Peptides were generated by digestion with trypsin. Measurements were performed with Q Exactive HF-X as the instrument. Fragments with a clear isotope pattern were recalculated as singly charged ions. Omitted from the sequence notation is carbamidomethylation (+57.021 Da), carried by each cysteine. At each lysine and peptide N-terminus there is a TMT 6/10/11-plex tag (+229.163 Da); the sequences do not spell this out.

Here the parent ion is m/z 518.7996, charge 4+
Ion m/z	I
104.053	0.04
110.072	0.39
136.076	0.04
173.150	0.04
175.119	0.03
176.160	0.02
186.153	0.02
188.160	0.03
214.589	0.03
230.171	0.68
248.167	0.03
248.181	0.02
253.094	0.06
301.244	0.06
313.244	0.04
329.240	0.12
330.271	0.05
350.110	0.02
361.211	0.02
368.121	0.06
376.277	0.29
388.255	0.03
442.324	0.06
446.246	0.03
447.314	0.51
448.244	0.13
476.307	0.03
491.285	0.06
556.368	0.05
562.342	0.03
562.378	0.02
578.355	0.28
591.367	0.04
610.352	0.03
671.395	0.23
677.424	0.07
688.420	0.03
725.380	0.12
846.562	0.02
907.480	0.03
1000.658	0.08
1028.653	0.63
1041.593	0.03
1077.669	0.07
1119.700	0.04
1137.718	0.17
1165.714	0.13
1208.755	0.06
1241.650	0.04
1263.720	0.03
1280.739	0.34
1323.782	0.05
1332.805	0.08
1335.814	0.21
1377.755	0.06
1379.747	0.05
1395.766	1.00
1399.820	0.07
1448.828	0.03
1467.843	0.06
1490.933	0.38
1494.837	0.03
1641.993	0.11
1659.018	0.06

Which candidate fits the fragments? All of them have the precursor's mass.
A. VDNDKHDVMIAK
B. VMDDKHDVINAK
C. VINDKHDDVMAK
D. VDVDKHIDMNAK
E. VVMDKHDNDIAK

Selected: C, VINDKHDDVMAK. The b and y ion matches total 3 for A, 3 for B, 14 for C, 3 for D and 3 for E.

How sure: near certain
Fragment ions: {"b8": 1395.766, "intact tag": 230.171, "b5": 1028.653, "y2": 447.314, "imm. H": 110.072, "b7": 1280.739, "y1": 376.277, "y3": 578.355, "b4": 671.395, "a6": 1137.718, "b6": 1165.714, "int DKHD": 725.380, "b1": 329.240, "a5": 1000.658, "y4": 677.424, "b2": 442.324, "int HD": 253.094, "b8-H2O": 1377.755, "a1": 301.244, "int HDD": 368.121, "b3": 556.368, "imm. M": 104.053, "int DKH": 610.352, "b9": 1494.837, "b7-NH3": 1263.720, "y6": 907.480}